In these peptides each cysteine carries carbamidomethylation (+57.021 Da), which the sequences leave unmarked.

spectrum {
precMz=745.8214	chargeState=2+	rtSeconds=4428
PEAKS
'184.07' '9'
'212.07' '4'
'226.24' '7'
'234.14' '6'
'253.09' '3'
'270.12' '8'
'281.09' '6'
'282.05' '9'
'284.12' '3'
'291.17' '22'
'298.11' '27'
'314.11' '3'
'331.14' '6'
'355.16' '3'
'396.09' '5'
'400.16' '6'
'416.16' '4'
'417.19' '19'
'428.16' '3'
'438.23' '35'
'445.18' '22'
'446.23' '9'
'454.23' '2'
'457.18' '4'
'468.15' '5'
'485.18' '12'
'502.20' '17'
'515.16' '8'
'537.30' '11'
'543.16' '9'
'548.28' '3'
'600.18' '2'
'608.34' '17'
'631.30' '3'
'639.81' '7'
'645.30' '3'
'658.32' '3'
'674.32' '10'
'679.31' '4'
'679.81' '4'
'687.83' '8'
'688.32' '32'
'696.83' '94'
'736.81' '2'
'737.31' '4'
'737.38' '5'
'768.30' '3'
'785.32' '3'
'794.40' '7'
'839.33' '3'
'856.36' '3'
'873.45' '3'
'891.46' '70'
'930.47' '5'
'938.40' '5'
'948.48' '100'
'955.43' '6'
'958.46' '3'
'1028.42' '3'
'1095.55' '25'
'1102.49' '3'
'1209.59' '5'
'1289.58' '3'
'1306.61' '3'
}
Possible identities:
#1 NS[Phospho]NFGPGEAVFGSK: 0.99
Modified residues: phosphorylation on S2; Elemental formula: C62H92N17O24P; Theoretical neutral mass: 1489.6239 Da; Intensity explained: 76%; Measured neutral mass: 1489.628 Da; Order not fixed by the main ion series: N1-S2, S13-K14
Peak annotations:
b2-H3PO4 184.07
y2 234.14
b2 282.05
int(PGE) 284.12
y3 291.17
b3-H3PO4 298.11
int(PGEA) 355.16
b3 396.09
y4 438.23
b4-H3PO4 445.18
y9 2+ 446.23
int(PGEAV) 454.23
b5-H3PO4 502.20
a4 515.16
y5 537.30
b4 543.16
y11 2+ 548.28
b5 600.18
y6 608.34
y13-H3PO4 2+ 639.81
parent-H3PO4 2+ 696.83
parent-H2O 2+ 736.81
parent-NH3 2+ 737.31
y7 737.38
b8-H3PO4 785.32
y8 794.40
b9-H3PO4 856.36
y9-H2O 873.45
y9 891.46
y10-H2O 930.47
y10 948.48
b10-H3PO4 955.43
y11 1095.55
b11-H3PO4 1102.49
y12 1209.59

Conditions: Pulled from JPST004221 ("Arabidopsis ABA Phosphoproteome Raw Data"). The biological material was derived from Arabidopsis thaliana. The sample: strain: Col-0; genotype: wild type; material: root; treatment: abscisic acid (ABA); dose: 50 µM; time: 0 min; extract: phosphopeptide enrichment (HAMMOC). Digestion enzyme: trypsin. Instrument: Q Exactive (fragmentation by HCD).